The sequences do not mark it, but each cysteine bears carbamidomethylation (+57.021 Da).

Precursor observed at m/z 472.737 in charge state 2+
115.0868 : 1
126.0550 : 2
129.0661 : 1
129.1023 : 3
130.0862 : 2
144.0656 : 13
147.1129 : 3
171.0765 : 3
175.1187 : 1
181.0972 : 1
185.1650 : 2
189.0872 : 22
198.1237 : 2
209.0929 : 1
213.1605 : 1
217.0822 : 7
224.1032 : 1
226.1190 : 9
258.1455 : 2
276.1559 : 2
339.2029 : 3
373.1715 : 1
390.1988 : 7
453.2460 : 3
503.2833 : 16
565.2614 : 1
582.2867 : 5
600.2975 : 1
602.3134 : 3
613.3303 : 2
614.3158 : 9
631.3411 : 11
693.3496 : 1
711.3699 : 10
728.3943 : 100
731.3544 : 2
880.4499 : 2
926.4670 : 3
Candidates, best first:
#1 DTPQLNEK: firm
Molecular formula: C39H65N11O16 | Theoretical neutral mass: 943.4611 Da | Matched intensity: 84% | Backbone bonds with an ion: 6 of 7 | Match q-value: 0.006 | Protein match: QKR58E-1 (qkr58E-1, O44435) | Protein's organism: Drosophila melanogaster | Measured neutral mass: 943.459 Da | Residues whose order the peaks leave open: D1-T2
Fragment matches: y1-H2O = 129.1023, y1-NH3 = 130.0862, y1 = 147.1129, a2 = 189.0872, internal PQ-CO = 198.1237, b2 = 217.0822, internal PQ = 226.1190, y2-H2O = 258.1455, y2 = 276.1559, internal PQL = 339.2029, y3-NH3 = 373.1715, y3 = 390.1988, internal PQLN = 453.2460, y4 = 503.2833, internal PQLNE = 582.2867, y5-H2O = 613.3303, y5-NH3 = 614.3158, y5 = 631.3411, y6-NH3 = 711.3699, y6 = 728.3943

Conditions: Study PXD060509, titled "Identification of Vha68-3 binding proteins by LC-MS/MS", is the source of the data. The sample comes from Drosophila melanogaster. Recorded for this sample: strain: S2 cell line; material: cells; extract: anti-HA immunoprecipitate, in-gel digest. Cleaved with trypsin. The peptides were measured on Orbitrap Fusion Lumos. Fragments with a clear isotope pattern were recalculated as singly charged ions.